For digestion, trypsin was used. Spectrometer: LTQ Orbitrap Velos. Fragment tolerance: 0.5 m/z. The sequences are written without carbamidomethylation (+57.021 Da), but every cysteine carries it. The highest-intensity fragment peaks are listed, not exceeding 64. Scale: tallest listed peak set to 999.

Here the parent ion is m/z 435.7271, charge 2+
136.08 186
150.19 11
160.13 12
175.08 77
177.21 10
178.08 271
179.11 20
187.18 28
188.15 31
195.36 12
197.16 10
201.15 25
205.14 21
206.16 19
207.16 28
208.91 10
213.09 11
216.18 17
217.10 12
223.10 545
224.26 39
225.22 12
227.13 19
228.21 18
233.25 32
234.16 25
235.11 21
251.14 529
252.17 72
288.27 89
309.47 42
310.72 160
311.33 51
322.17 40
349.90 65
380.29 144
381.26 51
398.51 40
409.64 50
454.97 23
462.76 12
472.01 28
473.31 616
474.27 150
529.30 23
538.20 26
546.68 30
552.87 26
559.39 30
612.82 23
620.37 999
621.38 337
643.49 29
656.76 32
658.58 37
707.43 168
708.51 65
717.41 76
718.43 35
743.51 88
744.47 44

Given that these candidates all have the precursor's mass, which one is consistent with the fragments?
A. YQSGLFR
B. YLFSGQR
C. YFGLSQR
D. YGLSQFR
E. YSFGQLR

Option E: YSFGQLR. b and y ions matched in the spectrum: 3 for A, 3 for B, 4 for C, 3 for D and 9 for E.

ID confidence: very strong
Fragment matches:
175.08,y1+
288.27,y2+
473.31,y4+
620.37,y5+
310.72,y5++
707.43,y6+
251.14,b2+
233.25,b2-H2O+
380.29,b3-H2O+
223.10,a2+
381.26,b3-H2O+ iso1
474.27,y4+ iso1
621.38,y5+ iso1
708.51,y6+ iso1